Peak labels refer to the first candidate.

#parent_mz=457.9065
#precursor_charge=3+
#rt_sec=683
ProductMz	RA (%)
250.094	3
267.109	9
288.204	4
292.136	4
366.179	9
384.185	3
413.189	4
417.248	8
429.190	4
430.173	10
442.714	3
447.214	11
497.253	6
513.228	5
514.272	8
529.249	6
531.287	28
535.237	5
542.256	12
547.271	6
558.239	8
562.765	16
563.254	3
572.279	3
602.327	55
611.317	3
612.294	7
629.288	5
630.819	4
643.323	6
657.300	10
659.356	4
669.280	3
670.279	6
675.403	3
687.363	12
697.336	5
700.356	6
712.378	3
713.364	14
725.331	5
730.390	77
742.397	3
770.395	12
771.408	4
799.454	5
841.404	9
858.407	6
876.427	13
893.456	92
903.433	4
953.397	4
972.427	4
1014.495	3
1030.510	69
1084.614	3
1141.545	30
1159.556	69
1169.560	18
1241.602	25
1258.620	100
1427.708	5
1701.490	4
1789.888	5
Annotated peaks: {"int. EH": 267.109, "y2": 288.204, "int. VEH": 366.179, "y3": 417.248, "int. HYQ": 429.190, "int. EHY": 430.173, "y4-NH3": 514.272, "y4": 531.287, "y5": 602.327, "y6-H2O": 712.378, "y6-NH3": 713.364, "y6": 730.390, "b6": 770.395, "y7-NH3": 876.427, "y7": 893.456, "y8": 1030.510, "y9-H2O": 1141.545, "y9": 1159.556, "y10-NH3": 1241.602, "y10": 1258.620}
Plausible peptides:
* LVEHYQANELR (firm)
PTMs: none; Elemental formula: C60H94N18O19; Theoretical neutral mass: 1370.6943 Da; Precursor error: +2.5 ppm; Explained intensity: 71%; Bond coverage: 9 of 10; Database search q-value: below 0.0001; Residues whose order the peaks leave open: L10-R11

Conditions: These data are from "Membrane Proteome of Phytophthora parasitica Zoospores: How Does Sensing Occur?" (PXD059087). The sample comes from Phytophthora nicotianae. Recorded for this sample: material: zoospore flagella membrane fraction; time: zoospore stage; medium: V8 liquid medium, then 2% water agar for 7 days, zoospores released in water; extract: membrane-enriched (Mem-PER), SDS-PAGE gel band in-gel tryptic digest. The protease here was trypsin. Instrument used: timsTOF Pro.